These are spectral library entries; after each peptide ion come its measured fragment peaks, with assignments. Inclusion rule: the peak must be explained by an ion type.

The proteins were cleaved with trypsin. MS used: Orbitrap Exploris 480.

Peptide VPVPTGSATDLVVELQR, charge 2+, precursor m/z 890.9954
169.133	0.51 a2
175.118	0.56 y1
197.127	1.00 b2
545.304	0.21 y4
644.371	0.32 y5
743.397	0.64 y14^2
783.920	0.22 y15-H2O^2
856.510	0.26 y7
971.560	0.29 y8
1072.585	0.30 y9
1143.608	0.24 y10
1287.661	0.37 y12
1485.776	0.98 y14
Match confidence: very high, 99%

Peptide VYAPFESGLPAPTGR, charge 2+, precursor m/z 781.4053
120.080	0.56 immonium F
136.075	0.68 immonium Y
141.102	0.11 int. AP-CO
143.117	0.20 int. GL-CO
169.098	0.12 int. AP
171.113	0.14 int. GL
175.118	0.55 y1
199.108	0.13 int. PT
211.143	0.14 int. LP
235.144	0.35 a2
245.129	0.12 b2-H2O
263.138	0.38 b2
374.170	0.16 int. PFE
430.239	0.18 y4
598.330	1.00 y6
614.821	0.15 y12^2
768.435	0.18 y8
855.467	0.39 y9
984.513	0.32 y10
1131.590	0.27 y11
1132.574	0.18 b11
1228.629	0.46 y12
Match confidence: very high, 99%

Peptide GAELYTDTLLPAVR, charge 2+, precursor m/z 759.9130
129.066	0.67 b2
136.075	1.00 immonium Y
175.119	0.96 y1
230.115	0.16 a3
258.109	0.78 b3
324.227	0.40 int. LLP
371.190	0.33 b4
442.278	0.87 y4
555.364	0.22 y5
769.502	0.43 y7
884.522	0.43 y8
985.564	0.82 y9
1148.630	0.80 y10
Match confidence: very high, 99%

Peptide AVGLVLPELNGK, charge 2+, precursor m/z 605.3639
129.102	0.44 y1-H2O
130.086	0.13 y1-NH3
143.118	1.00 a2
147.113	0.23 y1
171.112	0.60 b2
187.108	0.13 y2-NH3
200.139	0.10 a3
204.135	0.07 y2
228.134	0.63 b3
270.180	0.30 int. VGL
313.224	0.25 a4
318.175	0.15 y3
340.187	0.12 int. LPE
341.218	0.24 b4
412.292	0.06 a5
431.260	0.08 y4
440.289	0.06 b5
639.347	0.08 y6-H2O
640.332	0.14 y6-NH3
657.355	0.94 y6
753.417	0.10 y7-NH3
770.440	0.38 y7
869.505	0.31 y8
1039.607	0.27 y10
Match confidence: very high, 99%

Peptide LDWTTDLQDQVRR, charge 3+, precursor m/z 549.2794
158.092	0.12 y1-NH3
159.091	1.00 immonium W
175.118	0.84 y1
201.122	0.50 a2
229.117	0.37 b2
401.215	0.22 y6^2
457.761	0.40 y7^2
515.270	0.29 y8^2
558.345	0.16 y4
565.798	0.39 y9^2
616.316	0.68 y10^2
709.356	0.85 y11^2
757.865	0.11 y12-H2O^2
766.873	0.45 y12^2
767.368	0.52 y12^2+i
Match confidence: very high, 99%

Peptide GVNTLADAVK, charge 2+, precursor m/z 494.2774
129.102	1.00 a2
130.086	0.11 y1-NH3
147.112	0.23 y1
157.096	0.18 b2
246.183	0.05 y2
258.109	0.05 int. ADA
271.140	0.05 b3
317.218	0.06 y3
329.181	0.05 int. NTL
354.171	0.05 b4-H2O
407.223	0.07 y8-H2O^2
432.245	0.05 y4
485.266	0.04 b5
503.284	0.14 y5
616.361	0.11 y6
717.402	0.08 y7
813.453	0.05 y8-H2O
814.428	0.05 y8-NH3
831.447	0.12 y8
Match confidence: very high, 99%